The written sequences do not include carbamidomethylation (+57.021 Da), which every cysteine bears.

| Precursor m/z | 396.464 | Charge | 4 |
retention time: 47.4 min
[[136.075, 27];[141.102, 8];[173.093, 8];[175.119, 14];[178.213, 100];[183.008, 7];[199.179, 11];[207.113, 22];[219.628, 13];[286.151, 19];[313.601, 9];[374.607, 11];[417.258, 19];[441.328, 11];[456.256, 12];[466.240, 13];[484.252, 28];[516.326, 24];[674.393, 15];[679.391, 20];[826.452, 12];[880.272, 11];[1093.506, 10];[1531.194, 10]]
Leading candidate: REPTVSSFYVK[+114.0429]R (99%)
Mods: a diglycine remnant of ubiquitin on K11 | Calculated mass: 1581.8263 Da | Matched intensity: 43% | Bond coverage: 7 of 11 | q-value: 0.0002 | Neutral mass: 1581.827 Da | Order taken from the database: R1-E2, P3-T4, V5-S7
Ion assignments: 484.252 [b4], 136.075 [imm(Y)], 516.326 [y3], 679.391 [y4], 286.151 [b2], 417.258 [y2], 175.119 [y1], 466.240 [b4-H2O], 456.256 [a4], 826.452 [y5]

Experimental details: Sampled organism(s): Homo sapiens. Experimental condition: strain: HEK293T; material: cells; genotype: mysterin ATPase mutant (K2426A/K2775A) overexpression; extract: K-ε-GG ubiquitin remnant peptide enrichment. Protease used: trypsin. MS instrument: Orbitrap Fusion Lumos | fragmentation: HCD.